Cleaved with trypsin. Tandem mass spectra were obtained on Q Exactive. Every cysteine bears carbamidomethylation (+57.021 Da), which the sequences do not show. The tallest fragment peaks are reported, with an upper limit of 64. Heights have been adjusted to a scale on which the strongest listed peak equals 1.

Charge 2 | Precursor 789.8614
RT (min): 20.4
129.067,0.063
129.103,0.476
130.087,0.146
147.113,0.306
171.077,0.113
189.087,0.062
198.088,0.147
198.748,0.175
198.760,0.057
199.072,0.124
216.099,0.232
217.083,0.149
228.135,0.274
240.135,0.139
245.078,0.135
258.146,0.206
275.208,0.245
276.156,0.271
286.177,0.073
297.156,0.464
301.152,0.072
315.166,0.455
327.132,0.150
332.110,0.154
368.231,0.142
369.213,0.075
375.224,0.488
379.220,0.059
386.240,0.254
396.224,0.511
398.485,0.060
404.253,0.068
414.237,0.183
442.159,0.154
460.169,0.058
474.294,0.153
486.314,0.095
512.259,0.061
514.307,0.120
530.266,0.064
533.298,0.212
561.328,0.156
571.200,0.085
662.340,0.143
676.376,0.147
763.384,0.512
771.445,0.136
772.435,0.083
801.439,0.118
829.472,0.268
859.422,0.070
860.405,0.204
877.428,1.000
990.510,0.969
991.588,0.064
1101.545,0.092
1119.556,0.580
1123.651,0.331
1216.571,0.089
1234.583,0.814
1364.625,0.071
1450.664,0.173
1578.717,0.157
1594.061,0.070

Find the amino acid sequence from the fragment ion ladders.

Neutral precursor mass: 1577.708 Da, from m/z 789.8614 at charge 2+.

y ions in order from the C-terminus, measured from water plus a proton (19.018):
y1 147.113: +128.095 = K
y2 275.208: +128.095 = K
y3 404.253: +129.045 = E
y4 533.298: +129.045 = E
y5 662.340: +129.042 = E
y6 763.384: +101.044 = T
y7 877.428: +114.044 = N
y8 990.510: +113.082 = L/I
y9 1119.556: +129.046 = E
y10 1234.583: +115.027 = D
y12 1450.664: +216.081 = possibly D + T, or E + S (order not shown)
From the end of the y ladder to the whole peptide (MH+): 128.05 = possibly Q, or A + G (order not shown)

b series from the N-terminal end, starting value H+ (1.007):
b? 129.067: +128.060 = possibly Q, or A + G (order not shown)
b? 216.099: +87.032 = S
b? 460.169: +244.070 = possibly D + E, or M(+15.99) + P (order not shown)

Between the cleavages of b 216.099 and y 1234.583, by the precursor mass: 129.04 = E

Combined: <gap 128.060>SEDELNTEEEKK. These steps give only the mass of each gap. L is written for L/I.

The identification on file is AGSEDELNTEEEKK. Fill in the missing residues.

Gap 128.060 -> AG (128.059)
Its calculated mass is 1577.706 Da, and the precursor gives 1577.708.

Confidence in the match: 0.99
Assignments: y1 = 147.113, y2 = 275.208, y3 = 404.253, y4 = 533.298, y5 = 662.340, y6 = 763.384, y7 = 877.428, y8 = 990.510, y9 = 1119.556, y10 = 1234.583, y12 = 1450.664, b2 = 129.067, b3 = 216.099, b5 = 460.169, y1-H2O = 129.103, y1-NH3 = 130.087, y3-H2O = 386.240, y7-H2O = 859.422, y7-NH3 = 860.405, y9-H2O = 1101.545, y10-H2O = 1216.571, b3-H2O = 198.088, b4-H2O = 327.132, b5-H2O = 442.159, b6-H2O = 571.200, prec = 1578.717, SE-CO internal = 189.087, SE-H2O internal = 199.072, SE internal = 217.083, LN internal = 228.135, EK-H2O internal = 240.135, ED internal = 245.078, EK internal = 258.146, SED internal = 332.110